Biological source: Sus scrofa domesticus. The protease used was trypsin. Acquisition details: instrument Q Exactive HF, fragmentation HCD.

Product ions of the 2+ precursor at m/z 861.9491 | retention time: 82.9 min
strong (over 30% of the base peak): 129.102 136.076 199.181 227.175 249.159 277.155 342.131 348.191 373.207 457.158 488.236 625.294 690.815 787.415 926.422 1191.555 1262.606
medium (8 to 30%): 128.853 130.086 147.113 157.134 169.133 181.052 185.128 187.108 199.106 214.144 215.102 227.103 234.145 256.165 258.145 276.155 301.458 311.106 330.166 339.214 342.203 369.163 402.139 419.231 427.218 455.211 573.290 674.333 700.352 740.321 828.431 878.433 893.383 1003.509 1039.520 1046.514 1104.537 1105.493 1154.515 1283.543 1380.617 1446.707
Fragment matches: 129.10 -> y1-H2O | 130.09 -> y1-NH3 | 136.08 -> imm(Y) | 147.11 -> y1 | 249.16 -> a2 | 256.17 -> int(AIA) | 258.15 -> y2-H2O | 276.16 -> y2 | 277.16 -> b2 | 330.17 -> int(TVE) | 348.19 -> b3 | 373.21 -> y3 | 573.29 -> y5 | 674.33 -> y6 | 1003.51 -> y9 | 1104.54 -> y10 | 1191.56 -> y11 | 1262.61 -> y12 | 1446.71 -> y14
Best match: YIAIASTTVETAEPEK
Estimated confidence: 90%
Formula: C76H123N17O28
Mass error: +6.6 ppm
Share of listed intensity explained: 43%
Bonds covered: 11 of 15
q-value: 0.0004
Source protein: Rab GDP dissociation inhibitor (GDI1, A0A287BJD1)
Position in protein: 463-478
Taxon: Sus scrofa
Neutral mass: 1721.884 Da